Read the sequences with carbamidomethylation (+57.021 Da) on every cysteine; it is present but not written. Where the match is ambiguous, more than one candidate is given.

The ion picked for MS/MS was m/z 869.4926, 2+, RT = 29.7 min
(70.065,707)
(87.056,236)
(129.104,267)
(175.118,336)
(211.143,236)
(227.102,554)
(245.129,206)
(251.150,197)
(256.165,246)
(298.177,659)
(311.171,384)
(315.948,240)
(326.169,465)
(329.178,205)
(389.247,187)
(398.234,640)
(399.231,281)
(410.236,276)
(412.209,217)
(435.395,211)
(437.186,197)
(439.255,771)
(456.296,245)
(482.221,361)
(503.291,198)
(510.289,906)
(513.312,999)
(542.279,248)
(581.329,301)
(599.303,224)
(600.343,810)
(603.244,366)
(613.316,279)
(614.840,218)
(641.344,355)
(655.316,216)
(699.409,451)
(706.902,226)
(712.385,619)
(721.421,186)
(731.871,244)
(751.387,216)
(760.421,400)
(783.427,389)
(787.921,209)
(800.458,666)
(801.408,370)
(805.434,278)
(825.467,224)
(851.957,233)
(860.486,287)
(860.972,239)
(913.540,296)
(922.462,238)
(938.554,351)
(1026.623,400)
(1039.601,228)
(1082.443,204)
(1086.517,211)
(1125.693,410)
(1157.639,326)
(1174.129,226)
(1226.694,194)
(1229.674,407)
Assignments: 389.247 y3; 503.291 y4; 760.421 y7; 1157.639 y10; 614.840 y11^2; 706.902 y13^2; 227.102 b2; 326.169 b3; 439.255 b4; 510.289 b5; 581.329 b6; 787.921 b15-NH3^2; 298.177 a3; 860.486 parent-H2O^2; 860.972 parent-NH3^2; 256.165 internal-LAA; 70.065 immonium P
Shortlist:
1) [Formyl]-TPVLAAFLHGISNNKK (confidence 90%)
Mods: formylation on the N-terminus
Molecular formula: C79H128N22O22
Theoretical neutral mass: 1736.9574 Da
Cleavages seen: 8 of 15
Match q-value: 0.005
Measured neutral mass: 1736.971 Da
Order not fixed by the main ion series: T1-P2, F7-H9, G10-S12, N14-K16

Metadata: Proteolysis was carried out with trypsin. The spectra were recorded with CID fragmentation.